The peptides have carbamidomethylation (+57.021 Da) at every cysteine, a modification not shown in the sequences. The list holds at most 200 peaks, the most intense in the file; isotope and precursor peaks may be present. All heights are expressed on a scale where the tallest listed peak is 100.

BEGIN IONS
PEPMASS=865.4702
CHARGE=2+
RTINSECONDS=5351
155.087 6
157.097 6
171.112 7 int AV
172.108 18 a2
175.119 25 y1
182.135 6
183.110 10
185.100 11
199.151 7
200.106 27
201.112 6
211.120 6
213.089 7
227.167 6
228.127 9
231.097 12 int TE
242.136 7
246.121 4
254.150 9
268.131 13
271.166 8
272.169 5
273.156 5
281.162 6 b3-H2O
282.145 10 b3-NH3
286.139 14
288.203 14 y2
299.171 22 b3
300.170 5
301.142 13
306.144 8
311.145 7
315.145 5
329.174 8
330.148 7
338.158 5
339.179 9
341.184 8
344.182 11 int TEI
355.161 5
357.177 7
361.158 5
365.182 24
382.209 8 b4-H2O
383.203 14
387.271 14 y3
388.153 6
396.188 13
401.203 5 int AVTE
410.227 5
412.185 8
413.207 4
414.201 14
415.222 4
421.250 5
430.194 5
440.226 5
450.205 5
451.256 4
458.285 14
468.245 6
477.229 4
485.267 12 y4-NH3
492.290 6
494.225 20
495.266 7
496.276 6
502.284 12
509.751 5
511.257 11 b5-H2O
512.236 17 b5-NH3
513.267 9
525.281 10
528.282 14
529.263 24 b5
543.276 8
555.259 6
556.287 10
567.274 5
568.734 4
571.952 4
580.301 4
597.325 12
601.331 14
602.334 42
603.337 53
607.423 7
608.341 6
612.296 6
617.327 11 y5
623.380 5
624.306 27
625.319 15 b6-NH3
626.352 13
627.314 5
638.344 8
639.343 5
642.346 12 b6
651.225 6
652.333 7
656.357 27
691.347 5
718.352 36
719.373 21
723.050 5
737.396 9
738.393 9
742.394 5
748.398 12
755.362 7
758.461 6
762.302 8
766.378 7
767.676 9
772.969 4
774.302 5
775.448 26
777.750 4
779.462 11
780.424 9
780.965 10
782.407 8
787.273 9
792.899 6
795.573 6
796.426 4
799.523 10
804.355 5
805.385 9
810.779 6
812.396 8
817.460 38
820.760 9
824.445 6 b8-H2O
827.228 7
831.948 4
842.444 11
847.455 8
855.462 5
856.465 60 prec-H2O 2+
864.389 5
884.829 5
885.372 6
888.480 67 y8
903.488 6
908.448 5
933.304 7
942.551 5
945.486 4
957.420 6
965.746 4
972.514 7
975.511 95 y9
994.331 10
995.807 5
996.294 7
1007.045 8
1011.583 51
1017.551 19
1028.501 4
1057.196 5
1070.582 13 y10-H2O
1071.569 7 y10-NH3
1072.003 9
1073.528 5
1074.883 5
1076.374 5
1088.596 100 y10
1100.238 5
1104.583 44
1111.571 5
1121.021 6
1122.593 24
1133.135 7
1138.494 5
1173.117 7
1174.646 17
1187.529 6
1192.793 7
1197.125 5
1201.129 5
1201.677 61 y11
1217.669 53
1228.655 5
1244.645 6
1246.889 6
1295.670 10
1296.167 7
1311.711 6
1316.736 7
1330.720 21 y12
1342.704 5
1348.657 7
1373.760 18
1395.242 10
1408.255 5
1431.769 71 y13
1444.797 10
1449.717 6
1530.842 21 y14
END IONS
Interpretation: QAVTEILSAVTDDVLR
Confidence: firm
PTMs: none
Formula: C74H128N20O27
Share of listed intensity explained: 32%
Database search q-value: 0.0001
Source protein: RING-type E3 ubiquitin transferase (TGME49_261450, S8GLX9)

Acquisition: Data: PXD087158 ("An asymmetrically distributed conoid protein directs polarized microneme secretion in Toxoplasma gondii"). Sample organism: Toxoplasma gondii ME49. Proximity-labelling proteomics in Toxoplasma gondii to map protein neighbourhoods of the inner conoid. CF5-TurboID samples were compared with cytosolic TurboID controls, and N- and C-terminal ICAT TurboID fusions were compared with matching controls, with two to three biological replicates each. Conditions of this sample: extract: streptavidin enrichment of biotinylated proteins, in-gel tryptic digest. The peptides come from proteins digested with trypsin.